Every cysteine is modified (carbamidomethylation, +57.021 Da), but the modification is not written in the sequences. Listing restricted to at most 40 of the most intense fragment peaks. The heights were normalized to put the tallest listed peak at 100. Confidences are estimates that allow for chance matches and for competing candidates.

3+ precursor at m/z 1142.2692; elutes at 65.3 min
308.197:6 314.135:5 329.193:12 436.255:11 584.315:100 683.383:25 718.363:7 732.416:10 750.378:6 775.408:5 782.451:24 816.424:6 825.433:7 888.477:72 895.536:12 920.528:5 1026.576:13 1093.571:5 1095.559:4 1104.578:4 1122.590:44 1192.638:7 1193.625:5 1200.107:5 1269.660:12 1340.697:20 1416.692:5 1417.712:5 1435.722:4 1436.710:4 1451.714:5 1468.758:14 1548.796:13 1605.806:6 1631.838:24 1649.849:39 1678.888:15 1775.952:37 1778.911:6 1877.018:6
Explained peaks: y3 (329.193), y6 (584.315), y7 (683.383), y8 (782.451), y9 (895.536), y10 (1026.576), y12 (1269.660), y13 (1340.697), y14 (1468.758), y16 (1678.888), y17 (1775.952), y17 2+ (888.477), b9 (920.528), b11 (1122.590), b14 (1435.722), b14 2+ (718.363), b15 (1548.796), b16 (1649.849), b16 2+ (825.433), b23 2+ (1200.107), b7-H2O (732.416), b11-H2O (1104.578), b14-H2O (1417.712), b16-H2O (1631.838), b16-H2O 2+ (816.424), internal PPI (308.197), internal PSE (314.135), internal PPIQ (436.255)
Shortlist:
1. VLSANKHGLSDPSEITPPIQAQDMIVVPSAPGR [90%]
Molecular formula: C149H246N42O48S
Calculated monoisotopic mass: 3423.7820 Da
Error: +1.1 ppm
Intensity explained: 89%
Bonds covered: 15 of 32
Precursor neutral mass: 3423.786 Da

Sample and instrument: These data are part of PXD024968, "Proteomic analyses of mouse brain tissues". The sample was taken from Mus musculus. The protein sample was treated with trypsin for digestion. The instrument in this experiment was Q Exactive HF; ions were fragmented by HCD.